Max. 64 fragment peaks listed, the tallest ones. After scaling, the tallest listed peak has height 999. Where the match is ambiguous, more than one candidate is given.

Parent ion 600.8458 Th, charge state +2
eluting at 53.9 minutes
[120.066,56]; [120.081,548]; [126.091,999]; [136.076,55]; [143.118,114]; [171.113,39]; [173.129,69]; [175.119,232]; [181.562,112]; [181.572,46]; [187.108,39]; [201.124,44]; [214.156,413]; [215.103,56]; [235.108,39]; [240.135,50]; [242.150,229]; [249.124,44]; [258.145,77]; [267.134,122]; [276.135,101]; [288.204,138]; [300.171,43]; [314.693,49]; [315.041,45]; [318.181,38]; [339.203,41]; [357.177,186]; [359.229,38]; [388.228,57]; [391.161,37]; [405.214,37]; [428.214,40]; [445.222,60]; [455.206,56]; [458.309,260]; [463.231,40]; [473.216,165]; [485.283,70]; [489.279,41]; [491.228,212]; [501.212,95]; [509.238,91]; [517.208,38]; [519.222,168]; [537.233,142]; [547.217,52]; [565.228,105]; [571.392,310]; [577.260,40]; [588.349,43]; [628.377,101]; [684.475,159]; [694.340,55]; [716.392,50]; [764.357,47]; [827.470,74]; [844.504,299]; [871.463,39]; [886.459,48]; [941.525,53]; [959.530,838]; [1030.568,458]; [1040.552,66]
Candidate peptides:
#1 K(+42.01)ADC(+57.02)LLK(+42.01)LR, 90%
Modified residues: acetylation on K1, carbamidomethylation on C4 and acetylation on K7
Monoisotopic mass: 1199.6696 Da
Matched intensity: 56%
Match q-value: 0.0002
Explained peaks: imm. K(ac)-NH3 (126.091); a1 (143.118); y1 (175.119); a2 (214.156); b2 (242.150); y2 (288.204); b3 (357.177); y3 (458.309); b4 (517.208); y4 (571.392); y5 (684.475); y6-NH3 (827.470); y6 (844.504); y7-H2O (941.525); y7 (959.530); y8 (1030.568)

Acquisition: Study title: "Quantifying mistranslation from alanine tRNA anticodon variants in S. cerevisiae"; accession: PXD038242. Taxon: Saccharomyces cerevisiae. Sample details: material: cells; medium: medium lacking leucine and uracil. Proteins were proteolysed with trypsin. These are HCD spectra acquired on Orbitrap Eclipse.